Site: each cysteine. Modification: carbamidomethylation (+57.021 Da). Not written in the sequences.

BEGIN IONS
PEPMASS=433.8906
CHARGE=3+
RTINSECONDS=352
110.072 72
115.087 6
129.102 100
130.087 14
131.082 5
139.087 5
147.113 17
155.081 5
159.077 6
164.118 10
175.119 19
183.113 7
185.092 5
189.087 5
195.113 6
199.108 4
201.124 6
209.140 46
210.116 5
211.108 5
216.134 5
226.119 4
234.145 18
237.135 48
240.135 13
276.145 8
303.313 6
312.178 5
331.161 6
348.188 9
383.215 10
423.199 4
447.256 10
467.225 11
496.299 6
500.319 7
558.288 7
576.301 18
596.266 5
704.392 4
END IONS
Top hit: HVTEEKEVNSK
Confidence: firm, 99%
Modified residues: none | Mass error: +2.6 ppm | Explained intensity: 73% | Backbone bonds with an ion: 8 of 10 | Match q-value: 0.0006 | Organism: Mus musculus
Fragment assignments:
110.072,imm(H)
129.102,y1-18
130.087,y1-17
147.113,y1
183.113,internal VT-18
201.124,internal VT
209.140,a2
216.134,y2-18
234.145,y2
237.135,b2
331.161,y3-17
348.188,y3
447.256,y4
467.225,b4
558.288,y5-18
576.301,y5
596.266,b5
704.392,y6

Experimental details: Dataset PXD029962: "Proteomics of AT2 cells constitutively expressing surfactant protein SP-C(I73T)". Organism: Mus musculus. Sample details: strain: C57BL/6J; material: isolated lung alveolar type 2 cells; genotype: wild type (WT/CreERT). The proteins had been digested by trypsin. MS instrument: Q Exactive HF | fragmentation: HCD.